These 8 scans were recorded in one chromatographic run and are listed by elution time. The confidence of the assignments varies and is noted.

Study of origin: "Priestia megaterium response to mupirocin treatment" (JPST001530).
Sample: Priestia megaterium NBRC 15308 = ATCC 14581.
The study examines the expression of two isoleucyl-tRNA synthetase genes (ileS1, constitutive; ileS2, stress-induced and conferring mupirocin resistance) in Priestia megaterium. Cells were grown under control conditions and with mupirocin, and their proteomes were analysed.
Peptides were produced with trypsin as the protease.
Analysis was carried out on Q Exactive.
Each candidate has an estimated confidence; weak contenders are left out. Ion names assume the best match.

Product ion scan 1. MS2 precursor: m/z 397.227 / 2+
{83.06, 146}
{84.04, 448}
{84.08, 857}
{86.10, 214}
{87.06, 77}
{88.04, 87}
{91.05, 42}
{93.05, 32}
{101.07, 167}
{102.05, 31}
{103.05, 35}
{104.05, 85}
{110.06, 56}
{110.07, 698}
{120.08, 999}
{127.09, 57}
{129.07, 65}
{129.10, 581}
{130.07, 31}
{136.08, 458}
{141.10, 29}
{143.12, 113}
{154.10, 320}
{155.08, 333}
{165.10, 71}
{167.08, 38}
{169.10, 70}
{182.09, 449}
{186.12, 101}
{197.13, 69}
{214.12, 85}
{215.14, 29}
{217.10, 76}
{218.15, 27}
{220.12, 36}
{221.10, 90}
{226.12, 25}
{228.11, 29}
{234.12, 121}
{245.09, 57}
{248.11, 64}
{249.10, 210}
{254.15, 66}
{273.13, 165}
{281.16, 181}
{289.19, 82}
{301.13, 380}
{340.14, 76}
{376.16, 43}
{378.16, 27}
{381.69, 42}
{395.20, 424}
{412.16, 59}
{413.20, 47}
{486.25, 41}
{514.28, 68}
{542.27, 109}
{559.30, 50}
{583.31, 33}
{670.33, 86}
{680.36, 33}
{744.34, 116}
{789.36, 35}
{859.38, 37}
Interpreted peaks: nothing assigned
ID: unassigned

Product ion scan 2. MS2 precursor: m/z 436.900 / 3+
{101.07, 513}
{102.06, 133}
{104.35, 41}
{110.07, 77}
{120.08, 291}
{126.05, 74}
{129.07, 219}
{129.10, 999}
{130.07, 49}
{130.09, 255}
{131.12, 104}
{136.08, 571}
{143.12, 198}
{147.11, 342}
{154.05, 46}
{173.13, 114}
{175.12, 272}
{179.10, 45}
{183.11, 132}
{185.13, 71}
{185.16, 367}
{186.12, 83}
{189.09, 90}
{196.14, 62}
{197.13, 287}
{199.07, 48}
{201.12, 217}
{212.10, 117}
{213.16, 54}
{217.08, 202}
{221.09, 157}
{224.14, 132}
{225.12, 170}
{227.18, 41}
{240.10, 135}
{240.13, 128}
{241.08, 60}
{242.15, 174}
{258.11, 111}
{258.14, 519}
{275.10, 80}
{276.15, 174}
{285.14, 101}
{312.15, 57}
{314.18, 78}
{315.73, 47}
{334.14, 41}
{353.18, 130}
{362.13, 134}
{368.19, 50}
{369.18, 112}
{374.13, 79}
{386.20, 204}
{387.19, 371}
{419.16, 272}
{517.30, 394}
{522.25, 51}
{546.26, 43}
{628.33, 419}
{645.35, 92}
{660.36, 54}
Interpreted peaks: nothing assigned
ID: unknown

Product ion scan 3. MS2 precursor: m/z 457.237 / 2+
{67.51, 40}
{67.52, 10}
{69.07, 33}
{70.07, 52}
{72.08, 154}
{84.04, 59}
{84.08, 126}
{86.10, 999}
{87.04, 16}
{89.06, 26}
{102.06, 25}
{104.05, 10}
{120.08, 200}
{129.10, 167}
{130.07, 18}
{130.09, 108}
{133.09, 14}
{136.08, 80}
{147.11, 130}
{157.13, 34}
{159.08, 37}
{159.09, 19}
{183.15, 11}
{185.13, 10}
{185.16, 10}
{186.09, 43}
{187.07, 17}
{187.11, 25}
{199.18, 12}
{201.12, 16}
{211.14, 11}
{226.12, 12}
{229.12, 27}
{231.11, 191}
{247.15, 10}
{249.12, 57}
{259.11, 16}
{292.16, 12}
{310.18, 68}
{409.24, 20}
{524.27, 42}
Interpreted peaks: Imm-V (72.08), Imm-E-H2O (84.04), Imm-K-NH3 (84.08), Imm-L/I (86.10), a1 (102.06), Imm-F (120.08), y1-H2O (129.10), y1-NH3 (130.09), Imm-Y (136.08), y1 (147.11), internal ID-CO (201.12), internal ID (229.12), a2 (249.12), b2-H2O (259.11), y2-H2O (292.16), y2 (310.18), y3 (409.24), y4 (524.27)
ID: EFIDVYK (0.75)

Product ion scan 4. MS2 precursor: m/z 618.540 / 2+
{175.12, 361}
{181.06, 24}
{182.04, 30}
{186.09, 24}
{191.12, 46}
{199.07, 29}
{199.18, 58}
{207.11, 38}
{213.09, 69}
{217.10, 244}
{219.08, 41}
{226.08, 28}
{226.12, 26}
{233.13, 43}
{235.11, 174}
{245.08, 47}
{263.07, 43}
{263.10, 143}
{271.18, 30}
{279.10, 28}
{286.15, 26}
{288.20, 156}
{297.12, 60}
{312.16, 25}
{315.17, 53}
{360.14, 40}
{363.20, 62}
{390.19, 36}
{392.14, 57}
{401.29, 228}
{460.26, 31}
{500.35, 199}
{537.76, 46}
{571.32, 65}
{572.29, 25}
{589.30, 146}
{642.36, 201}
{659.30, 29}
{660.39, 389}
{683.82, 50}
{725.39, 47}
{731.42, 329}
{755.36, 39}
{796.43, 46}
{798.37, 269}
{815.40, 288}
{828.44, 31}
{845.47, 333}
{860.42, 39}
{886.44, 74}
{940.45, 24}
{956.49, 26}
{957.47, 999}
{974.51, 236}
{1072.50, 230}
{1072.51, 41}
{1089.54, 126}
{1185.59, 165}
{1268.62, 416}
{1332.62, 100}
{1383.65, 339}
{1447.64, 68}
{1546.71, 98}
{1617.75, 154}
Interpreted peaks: nothing assigned
ID: not identified

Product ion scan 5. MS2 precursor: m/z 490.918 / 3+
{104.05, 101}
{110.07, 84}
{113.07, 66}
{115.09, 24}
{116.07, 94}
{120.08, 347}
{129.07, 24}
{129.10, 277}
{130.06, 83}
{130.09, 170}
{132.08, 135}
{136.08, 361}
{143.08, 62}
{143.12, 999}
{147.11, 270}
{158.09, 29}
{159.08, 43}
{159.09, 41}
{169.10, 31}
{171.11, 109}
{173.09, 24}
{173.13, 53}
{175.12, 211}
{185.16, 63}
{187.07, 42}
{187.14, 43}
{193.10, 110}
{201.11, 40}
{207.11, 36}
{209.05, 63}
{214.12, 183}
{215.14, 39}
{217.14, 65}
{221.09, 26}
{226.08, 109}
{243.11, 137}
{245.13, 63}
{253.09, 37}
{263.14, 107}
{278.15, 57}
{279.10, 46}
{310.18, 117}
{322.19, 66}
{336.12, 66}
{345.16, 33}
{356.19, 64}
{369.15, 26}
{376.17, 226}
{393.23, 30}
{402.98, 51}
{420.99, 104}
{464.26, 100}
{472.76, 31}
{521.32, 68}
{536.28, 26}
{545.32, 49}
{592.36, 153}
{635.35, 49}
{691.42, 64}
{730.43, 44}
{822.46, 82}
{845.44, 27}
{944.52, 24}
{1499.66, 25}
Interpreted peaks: Imm-M (104.05), internal AA-CO (115.09), Imm-F (120.08), y1-H2O (129.10), y1-NH3 (130.09), Imm-Y (136.08), internal AA (143.08), a2 (143.12), y1 (147.11), internal DA-CO (159.08), b2 (171.11), internal DA (187.07), internal GY-CO (193.10), y3-NH3++ (217.14), internal GY (221.09), internal YD (279.10), internal GYD (336.12), y4 (521.32), y5 (592.36), y6 (691.42), y7 (822.46)
ID: IGYDAEMVAAFRK (0.95)
Calculated mass: 1469.7337 Da
Matched intensity: 54%
From protein: Oligopeptidase (pz-A, A0A0B6AEI7)
Residues: 226-238

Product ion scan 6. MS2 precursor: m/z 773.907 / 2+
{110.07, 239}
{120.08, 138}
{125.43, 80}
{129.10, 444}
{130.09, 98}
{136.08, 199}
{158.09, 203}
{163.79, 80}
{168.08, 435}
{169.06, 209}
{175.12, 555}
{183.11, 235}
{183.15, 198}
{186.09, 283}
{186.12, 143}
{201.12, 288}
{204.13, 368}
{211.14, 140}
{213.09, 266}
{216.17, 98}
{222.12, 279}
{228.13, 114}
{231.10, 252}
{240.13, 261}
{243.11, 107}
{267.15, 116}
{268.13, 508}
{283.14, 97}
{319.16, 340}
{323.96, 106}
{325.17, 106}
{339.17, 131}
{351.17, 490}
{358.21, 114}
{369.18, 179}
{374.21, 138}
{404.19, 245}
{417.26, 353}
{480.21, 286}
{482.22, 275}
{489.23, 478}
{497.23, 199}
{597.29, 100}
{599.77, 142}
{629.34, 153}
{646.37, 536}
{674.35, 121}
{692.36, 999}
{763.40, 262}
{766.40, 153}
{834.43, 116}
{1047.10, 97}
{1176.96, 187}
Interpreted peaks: y1-H2O (129.10), y1-NH3 (130.09), Imm-Y (136.08), a2 (158.09), b2-H2O (168.08), b2-NH3 (169.06), internal VT-H2O (183.11), internal PL-CO (183.15), b2 (186.09), y2-H2O (186.12), internal VT (201.12), y2 (204.13), internal PL (211.14), internal TE-H2O (213.09), internal TE (231.10), internal AAP (240.13), b3-H2O (267.15), b3-NH3 (268.13), y3 (319.16), b4-NH3 (369.18), internal PLY (374.21), y4 (482.22), internal PLYD (489.23), b5-H2O (497.23), b6-NH3 (597.29), y6-H2O (674.35), y6 (692.36), y7 (763.40), b8-H2O (766.40), y8 (834.43)
ID: QGVTEVVAAPLYDGK (0.98)
Calculated mass: 1545.8039 Da
Matched intensity: 63%
From protein: Tyrosine-protein phosphatase (BG04_3444, A0A0B6AK03)
Residues: 32-46

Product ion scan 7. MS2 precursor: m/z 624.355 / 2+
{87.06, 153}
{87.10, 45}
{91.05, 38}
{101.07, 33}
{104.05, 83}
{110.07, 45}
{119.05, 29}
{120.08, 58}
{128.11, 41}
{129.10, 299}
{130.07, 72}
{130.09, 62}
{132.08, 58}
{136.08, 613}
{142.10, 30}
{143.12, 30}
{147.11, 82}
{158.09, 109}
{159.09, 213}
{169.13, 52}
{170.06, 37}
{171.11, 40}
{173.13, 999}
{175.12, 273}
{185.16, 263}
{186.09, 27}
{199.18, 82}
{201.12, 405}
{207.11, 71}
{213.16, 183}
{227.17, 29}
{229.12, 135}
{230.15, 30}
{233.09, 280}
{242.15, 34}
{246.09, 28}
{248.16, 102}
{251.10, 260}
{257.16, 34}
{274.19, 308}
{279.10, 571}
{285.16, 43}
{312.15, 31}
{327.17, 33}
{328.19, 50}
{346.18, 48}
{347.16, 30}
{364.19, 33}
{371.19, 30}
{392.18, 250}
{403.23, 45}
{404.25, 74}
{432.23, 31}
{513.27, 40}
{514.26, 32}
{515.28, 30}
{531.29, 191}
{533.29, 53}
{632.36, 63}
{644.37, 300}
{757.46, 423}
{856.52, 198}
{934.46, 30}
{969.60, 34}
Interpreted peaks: nothing assigned
ID: no peptide assigned

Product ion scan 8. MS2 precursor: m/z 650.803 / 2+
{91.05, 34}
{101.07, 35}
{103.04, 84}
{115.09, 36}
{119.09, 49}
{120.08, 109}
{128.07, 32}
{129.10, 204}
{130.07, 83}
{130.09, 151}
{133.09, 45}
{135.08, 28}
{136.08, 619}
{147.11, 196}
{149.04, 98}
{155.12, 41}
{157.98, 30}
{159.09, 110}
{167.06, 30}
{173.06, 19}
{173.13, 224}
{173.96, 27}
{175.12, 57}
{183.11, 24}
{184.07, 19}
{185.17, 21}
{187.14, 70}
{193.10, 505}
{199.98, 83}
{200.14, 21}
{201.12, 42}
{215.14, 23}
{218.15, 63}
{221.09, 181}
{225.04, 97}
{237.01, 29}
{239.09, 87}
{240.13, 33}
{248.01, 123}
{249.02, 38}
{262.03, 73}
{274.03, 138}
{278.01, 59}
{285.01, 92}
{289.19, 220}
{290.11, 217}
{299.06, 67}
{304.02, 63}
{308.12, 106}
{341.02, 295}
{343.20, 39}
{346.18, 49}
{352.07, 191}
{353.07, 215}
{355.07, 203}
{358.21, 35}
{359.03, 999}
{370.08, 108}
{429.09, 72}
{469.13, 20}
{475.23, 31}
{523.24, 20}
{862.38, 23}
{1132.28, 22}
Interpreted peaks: nothing assigned
ID: no confident match